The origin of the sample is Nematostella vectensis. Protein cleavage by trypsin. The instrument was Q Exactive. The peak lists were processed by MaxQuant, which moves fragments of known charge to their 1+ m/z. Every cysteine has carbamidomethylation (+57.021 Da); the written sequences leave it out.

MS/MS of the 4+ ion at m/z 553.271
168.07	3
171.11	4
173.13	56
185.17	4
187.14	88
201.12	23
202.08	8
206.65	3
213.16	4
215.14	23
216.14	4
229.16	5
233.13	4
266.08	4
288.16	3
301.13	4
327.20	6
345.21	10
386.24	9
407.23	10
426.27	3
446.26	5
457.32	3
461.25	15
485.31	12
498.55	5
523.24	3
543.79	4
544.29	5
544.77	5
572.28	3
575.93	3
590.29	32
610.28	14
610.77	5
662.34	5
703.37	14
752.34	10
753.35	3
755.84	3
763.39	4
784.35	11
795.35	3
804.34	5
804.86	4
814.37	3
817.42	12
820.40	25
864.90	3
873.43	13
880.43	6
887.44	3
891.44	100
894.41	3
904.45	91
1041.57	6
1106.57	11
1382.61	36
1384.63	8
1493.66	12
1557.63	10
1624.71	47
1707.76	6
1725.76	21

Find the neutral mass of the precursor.
It is 2209.055 Da, since (m/z − 1.00728) × 4 gives that value.

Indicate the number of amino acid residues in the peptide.
Residues: 20.

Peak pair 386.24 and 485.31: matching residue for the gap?
Spacing 99.07 -> valine (V), residue mass 99.07.

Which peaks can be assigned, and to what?
y14 1624.71, y11 1382.61, y15 1725.76, y10++ 610.28, b5 485.31, y12-NH3 1493.66, y13++ 784.35, b11 1106.57, y6 752.34, y3 407.23, b4 386.24, y7 880.43, y15-H2O 1707.76, y14-NH3++ 804.34, b11-H2O++ 544.77, b2 216.14, y15+++ 575.93, y12++ 755.84, a5 457.32, y13+++ 523.24

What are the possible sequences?
SKGLVTGGQYDSHKGCQPYK
Confidence: secure

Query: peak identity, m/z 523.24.
You are looking at y13+++ at m/z 523.24, which corresponds to the last 13 residues (GQYDSHKGCQPYK), charge 3+.

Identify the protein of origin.
Peptidase C1A papain C-terminal domain-containing protein (NEMVEDRAFT_v1g191860, A7SNX0), residues 87 to 106.

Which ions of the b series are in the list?
b2, b4, b5 and b11.

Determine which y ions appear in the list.
y3, y6, y7, y10, y11, y12, y13, y14 and y15.